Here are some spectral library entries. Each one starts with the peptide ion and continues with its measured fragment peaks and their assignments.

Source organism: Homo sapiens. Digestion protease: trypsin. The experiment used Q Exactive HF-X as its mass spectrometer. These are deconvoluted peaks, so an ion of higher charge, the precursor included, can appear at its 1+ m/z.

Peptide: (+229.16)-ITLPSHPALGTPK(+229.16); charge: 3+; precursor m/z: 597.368
1. 110.071 = 1.000 [imm(H)]
2. 120.081 = 0.048
3. 136.076 = 0.029
4. 141.103 = 0.239 [int PA-CO]
5. 169.098 = 0.372 [int PA]
6. 173.150 = 0.044
7. 175.119 = 0.090
8. 185.129 = 0.028 [int AL]
9. 186.153 = 0.034
10. 188.160 = 0.030
11. 214.131 = 0.054
12. 230.171 = 0.647 [intact tag]
13. 235.120 = 0.039 [int HP]
14. 237.168 = 0.028 [y2++]
15. 248.181 = 0.033
16. 282.182 = 0.049 [int PAL]
17. 288.146 = 0.031
18. 294.157 = 0.040
19. 315.260 = 0.097 [a1]
20. 316.202 = 0.028 [y4++]
21. 318.211 = 0.040
22. 339.203 = 0.035 [int PALG]
23. 343.255 = 0.213 [b1]
24. 344.214 = 0.094
25. 376.276 = 0.275 [y1]
26. 400.277 = 0.066
27. 426.293 = 0.040 [b2-H2O]
28. 444.303 = 0.438 [b2]
29. 473.329 = 0.955 [y2]
30. 513.361 = 0.071
31. 524.348 = 0.038
32. 529.392 = 0.106 [a3]
33. 539.377 = 0.093 [b3-H2O]
34. 546.349 = 0.031
35. 556.367 = 0.026 [y3-H2O]
36. 557.328 = 0.071
37. 557.387 = 0.640 [b3]
38. 574.377 = 0.085 [y3]
39. 613.389 = 0.088 [y4-H2O]
40. 631.399 = 0.286 [y4]
41. 654.440 = 0.058 [b4]
42. 671.412 = 0.027
43. 680.347 = 0.049
44. 713.477 = 0.104 [a5]
45. 723.462 = 0.183 [b5-H2O]
46. 726.472 = 0.027 [y5-H2O]
47. 741.472 = 0.477 [b5]
48. 744.484 = 0.164 [y5]
49. 815.521 = 0.102 [y6]
50. 833.530 = 0.033
51. 850.537 = 0.267 [a6]
52. 860.521 = 0.114 [b6-H2O]
53. 878.531 = 0.157 [b6]
54. 912.574 = 0.047 [y7]
55. 913.577 = 0.056
56. 1036.625 = 0.088
57. 1037.551 = 0.037
58. 1038.575 = 0.055
59. 1039.561 = 0.028
60. 1039.633 = 0.056
61. 1046.622 = 0.061 [b8]
62. 1134.640 = 0.034
63. 1193.749 = 0.247
64. 1194.675 = 0.213
Posterior probability: 0.99

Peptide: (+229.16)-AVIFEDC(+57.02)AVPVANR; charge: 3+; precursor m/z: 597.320
1. 101.071 = 0.036
2. 102.055 = 0.142 [imm(E)]
3. 110.071 = 0.113
4. 112.087 = 0.033 [imm(R-NH3)]
5. 120.081 = 0.367 [imm(F)]
6. 133.043 = 0.130 [imm(C(cam))]
7. 133.061 = 0.052
8. 136.076 = 0.088
9. 143.118 = 0.036 [int AV-CO]
10. 158.093 = 0.053 [y1-NH3]
11. 169.134 = 0.187 [int VP-CO]
12. 171.113 = 0.027 [int AV]
13. 173.150 = 0.027
14. 175.119 = 0.219 [y1]
15. 185.056 = 0.054
16. 186.088 = 0.032 [int AN]
17. 197.129 = 0.115 [int VP]
18. 212.103 = 0.105
19. 227.067 = 0.064 [int ED-H2O]
20. 230.171 = 0.366 [intact tag]
21. 245.078 = 0.027 [int ED]
22. 248.182 = 0.043
23. 249.124 = 0.034 [int FE-CO]
24. 268.166 = 0.061 [int AVP]
25. 272.136 = 0.072 [y2-NH3]
26. 273.213 = 0.036 [a1]
27. 277.119 = 0.077 [int FE]
28. 296.088 = 0.070
29. 301.208 = 0.140 [b1]
30. 314.099 = 0.027
31. 326.147 = 0.042
32. 329.239 = 0.039
33. 343.173 = 0.062 [y3-NH3]
34. 360.199 = 0.122 [y3]
35. 372.282 = 0.055 [a2]
36. 376.277 = 0.084
37. 386.261 = 0.036
38. 392.146 = 0.050 [int FED]
39. 400.276 = 0.354 [b2]
40. 430.287 = 0.095
41. 459.268 = 0.116 [y4]
42. 485.365 = 0.038 [a3]
43. 513.361 = 0.677 [b3]
44. 539.294 = 0.081 [y5-NH3]
45. 543.372 = 0.085
46. 556.321 = 1.000 [y5]
47. 614.409 = 0.038
48. 632.434 = 0.037 [a4]
49. 655.390 = 0.094 [y6]
50. 660.430 = 0.405 [b4]
51. 726.429 = 0.068 [y7]
52. 729.399 = 0.036
53. 789.473 = 0.077 [b5]
54. 790.476 = 0.084
55. 840.572 = 0.025
56. 904.500 = 0.091 [b6]
57. 905.503 = 0.108
58. 973.522 = 0.061
59. 974.524 = 0.083
60. 1036.535 = 0.039 [a7]
61. 1040.689 = 0.058
62. 1064.532 = 0.067 [b7]
63. 1111.726 = 0.065
64. 1663.966 = 0.068
Posterior probability: 0.99

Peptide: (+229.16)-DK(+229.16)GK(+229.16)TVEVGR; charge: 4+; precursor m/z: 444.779
1. 110.072 = 0.014
2. 112.087 = 0.030 [imm(R-NH3)]
3. 115.087 = 0.014
4. 116.071 = 0.016
5. 155.126 = 0.011
6. 158.093 = 0.037 [y1-NH3]
7. 172.109 = 0.011
8. 173.150 = 0.014
9. 175.119 = 0.086 [y1]
10. 188.160 = 0.013
11. 214.671 = 0.011
12. 214.678 = 0.011
13. 215.050 = 0.019
14. 215.115 = 0.022 [y2-NH3]
15. 230.171 = 0.118 [intact tag]
16. 232.141 = 0.011 [y2]
17. 331.210 = 0.071 [y3]
18. 337.734 = 0.016
19. 341.019 = 0.013
20. 345.198 = 0.033 [b1]
21. 359.029 = 0.038
22. 376.277 = 0.021
23. 440.527 = 0.012 [precursor-NH3++++]
24. 460.252 = 0.023 [y4]
25. 559.320 = 0.013 [y5]
26. 587.880 = 0.011
27. 660.367 = 0.016 [y6]
28. 730.427 = 0.023
29. 733.438 = 0.063
30. 1074.649 = 0.018 [y8]
31. 1133.741 = 0.023
32. 1158.725 = 0.011
33. 1161.735 = 0.013
34. 1176.760 = 0.031
35. 1189.792 = 0.017 [a5]
36. 1217.785 = 0.037 [b5]
37. 1260.776 = 0.022
38. 1274.785 = 0.071
39. 1288.858 = 0.035 [a6]
40. 1289.775 = 0.102
41. 1304.717 = 0.011
42. 1316.855 = 0.041 [b6]
43. 1331.879 = 0.037
44. 1391.821 = 0.031
45. 1417.903 = 0.068 [a7]
46. 1431.909 = 0.054 [y9]
47. 1443.820 = 0.038
48. 1445.897 = 0.167 [b7]
49. 1448.841 = 0.036
50. 1461.845 = 0.197
51. 1466.863 = 0.118
52. 1489.840 = 0.012
53. 1516.972 = 0.011 [a8]
54. 1544.967 = 0.028 [b8]
55. 1546.936 = 0.069
56. 1577.954 = 0.019
57. 1600.946 = 0.040
58. 1602.953 = 0.063
59. 1618.974 = 1.000
60. 1646.970 = 0.012
61. 1648.974 = 0.023
62. 1679.000 = 0.027
63. 1732.073 = 0.019
64. 1776.099 = 0.851 [precursor]
Posterior probability: 0.99

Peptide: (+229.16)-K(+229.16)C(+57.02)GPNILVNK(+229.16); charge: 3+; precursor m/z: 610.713
1. 102.055 = 0.210
2. 110.072 = 0.269
3. 120.081 = 0.270
4. 136.076 = 0.081
5. 158.093 = 0.056
6. 169.134 = 0.061
7. 175.120 = 0.396
8. 197.129 = 0.069
9. 214.091 = 0.076
10. 215.140 = 0.062
11. 230.171 = 0.765 [intact tag]
12. 252.146 = 0.074
13. 295.152 = 0.091
14. 301.208 = 0.113
15. 312.179 = 0.140
16. 372.245 = 0.118
17. 376.277 = 0.237 [y1]
18. 386.196 = 0.051
19. 411.248 = 0.085
20. 429.267 = 0.157
21. 490.320 = 0.310 [y2]
22. 494.296 = 0.096
23. 498.289 = 0.055
24. 516.299 = 0.165
25. 522.279 = 0.052
26. 539.307 = 0.284
27. 589.389 = 0.294 [y3]
28. 631.327 = 0.329
29. 654.334 = 0.265
30. 688.349 = 0.245
31. 702.474 = 0.218 [y4]
32. 719.466 = 0.078 [a2]
33. 747.461 = 0.073 [b2]
34. 761.401 = 0.068
35. 771.386 = 0.171
36. 789.397 = 0.147
37. 801.402 = 0.346
38. 804.483 = 0.153 [b3]
39. 858.454 = 0.050
40. 872.433 = 0.059
41. 890.444 = 0.076
42. 900.429 = 0.089
43. 914.487 = 0.132
44. 916.553 = 0.063
45. 918.439 = 0.233
46. 945.579 = 0.070
47. 988.585 = 0.140
48. 1015.578 = 1.000 [b5]
49. 1043.530 = 0.051
50. 1045.599 = 0.062
51. 1100.667 = 0.540 [a6]
52. 1116.633 = 0.095
53. 1128.662 = 0.446 [b6]
54. 1214.755 = 0.073
55. 1242.751 = 0.247
56. 1279.698 = 0.054
57. 1341.818 = 0.069
58. 1455.847 = 0.061
59. 1520.894 = 0.061
60. 1655.979 = 0.053
61. 1673.006 = 0.159
62. 1675.012 = 0.316
63. 1814.104 = 0.083
64. 1831.132 = 0.561
Posterior probability: 0.99

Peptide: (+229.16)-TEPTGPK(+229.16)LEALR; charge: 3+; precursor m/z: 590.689
1. 110.071 = 0.094
2. 112.087 = 0.051 [imm(R-NH3)]
3. 116.071 = 0.038
4. 120.081 = 0.031
5. 136.076 = 0.040
6. 155.126 = 0.031
7. 156.124 = 0.030
8. 157.134 = 0.035
9. 158.093 = 0.091 [y1-NH3]
10. 173.150 = 0.065
11. 175.119 = 0.492 [y1]
12. 175.157 = 0.032
13. 176.160 = 0.051
14. 186.153 = 0.047
15. 188.160 = 0.050
16. 214.179 = 0.049
17. 230.171 = 0.682 [intact tag]
18. 248.181 = 0.057
19. 271.174 = 0.056 [y2-NH3]
20. 287.197 = 0.055
21. 303.224 = 0.064 [a1]
22. 315.260 = 0.056
23. 331.219 = 0.140 [b1]
24. 343.255 = 0.058
25. 359.241 = 0.143 [y3]
26. 376.276 = 0.131
27. 432.266 = 0.091 [a2]
28. 460.262 = 0.321 [b2]
29. 537.813 = 0.046
30. 574.342 = 0.036
31. 585.021 = 0.039 [precursor-NH3+++]
32. 622.388 = 0.047
33. 658.363 = 0.054 [b4]
34. 711.922 = 0.035
35. 715.383 = 0.051 [b5]
36. 798.462 = 0.065
37. 799.966 = 0.042
38. 838.492 = 0.066
39. 875.531 = 0.031
40. 1023.610 = 0.051
41. 1025.622 = 0.107
42. 1056.683 = 0.057
43. 1113.705 = 0.078
44. 1141.701 = 0.032 [a7]
45. 1151.685 = 0.074 [b7-H2O]
46. 1154.679 = 0.105
47. 1156.686 = 0.065
48. 1169.697 = 0.195 [b7]
49. 1214.755 = 0.044
50. 1283.784 = 0.064
51. 1293.783 = 0.031 [y10-NH3]
52. 1311.806 = 0.455
53. 1383.830 = 0.042
54. 1412.827 = 0.241
55. 1439.844 = 0.065 [y11]
56. 1455.869 = 0.053
57. 1456.806 = 0.103
58. 1461.821 = 0.066
59. 1483.863 = 0.120
60. 1541.898 = 0.087
61. 1612.931 = 0.337
62. 1614.938 = 0.609
63. 1727.031 = 0.059
64. 1770.057 = 1.000 [precursor]
Posterior probability: 0.99